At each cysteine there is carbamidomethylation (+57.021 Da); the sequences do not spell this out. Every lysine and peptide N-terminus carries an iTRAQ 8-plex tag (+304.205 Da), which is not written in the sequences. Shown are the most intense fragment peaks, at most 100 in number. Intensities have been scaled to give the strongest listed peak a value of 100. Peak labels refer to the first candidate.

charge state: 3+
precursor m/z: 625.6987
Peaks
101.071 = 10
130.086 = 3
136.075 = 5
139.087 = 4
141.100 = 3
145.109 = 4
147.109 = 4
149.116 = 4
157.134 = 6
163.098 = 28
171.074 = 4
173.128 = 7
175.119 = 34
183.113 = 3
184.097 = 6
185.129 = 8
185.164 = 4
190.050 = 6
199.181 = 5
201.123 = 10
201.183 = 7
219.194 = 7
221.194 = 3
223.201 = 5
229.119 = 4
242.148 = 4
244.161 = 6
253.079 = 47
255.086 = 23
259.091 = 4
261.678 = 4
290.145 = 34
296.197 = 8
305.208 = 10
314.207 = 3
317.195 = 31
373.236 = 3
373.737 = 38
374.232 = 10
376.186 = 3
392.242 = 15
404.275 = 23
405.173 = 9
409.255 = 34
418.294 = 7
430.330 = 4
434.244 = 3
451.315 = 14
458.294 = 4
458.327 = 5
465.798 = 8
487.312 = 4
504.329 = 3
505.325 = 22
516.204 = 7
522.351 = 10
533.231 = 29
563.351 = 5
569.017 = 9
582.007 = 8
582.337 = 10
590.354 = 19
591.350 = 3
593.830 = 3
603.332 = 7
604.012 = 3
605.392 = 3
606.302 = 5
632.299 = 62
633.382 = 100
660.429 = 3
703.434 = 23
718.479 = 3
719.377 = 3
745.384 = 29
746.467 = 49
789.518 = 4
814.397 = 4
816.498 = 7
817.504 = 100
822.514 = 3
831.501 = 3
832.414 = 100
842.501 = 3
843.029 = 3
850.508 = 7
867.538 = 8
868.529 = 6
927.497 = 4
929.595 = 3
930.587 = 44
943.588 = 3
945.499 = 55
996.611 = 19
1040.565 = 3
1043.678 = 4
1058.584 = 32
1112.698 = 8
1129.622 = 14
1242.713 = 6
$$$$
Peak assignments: y1 +R (175.119) | y2 +D (290.145) | y3 +D (405.173) | y4 +Q (533.231) | y5 +V (632.299) | y6 +L (745.384) | y7 +S (832.414) | y8 +L (945.499) | y9 +L (1058.584) | y10 +A (1129.622) | y11 +L (1242.713) | b1 +S (392.242) | b2 +L (505.325) | b3 +Q (633.382) | b4 +L (746.467) | b5 +A (817.504) | b6 +L (930.587) | b7 +L (1043.678) | y4-17 (516.204) | y7-18 (814.397) | y8-18 (927.497) | y9-18 (1040.565) | b2-18 (487.312) | b8-18 (1112.698) | a3 (605.392) | a4 (718.479) | a5 (789.518) | internal LA-28 (157.134) | internal LS-28 (173.128) | internal LS-18 (183.113) | internal LA (185.129) | internal LS (201.123) | internal LQ (242.148) | internal LLS-18 (296.197) | internal LLS (314.207) | imm Q (101.071)
Best candidate: SLQLALLSLVQDDR - 0.99
Modified residues: only the fixed ones | Elemental formula: C75[13C]7H143N22[15N]O26 | Calculated mass: 1874.0780 Da | Precursor mass error: -2.0 ppm | Matched intensity: 60% | Bond coverage: 13 of 13 | Organism: Phaeodactylum tricornutum | Neutral mass: 1874.074 Da | Stretches of unproven order: none

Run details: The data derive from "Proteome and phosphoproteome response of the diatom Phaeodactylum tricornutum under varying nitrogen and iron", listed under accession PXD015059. The specimen is from Phaeodactylum tricornutum. Experimental condition: material: cells. The protease used was trypsin. Mass spectrometer used: LTQ Orbitrap Velos.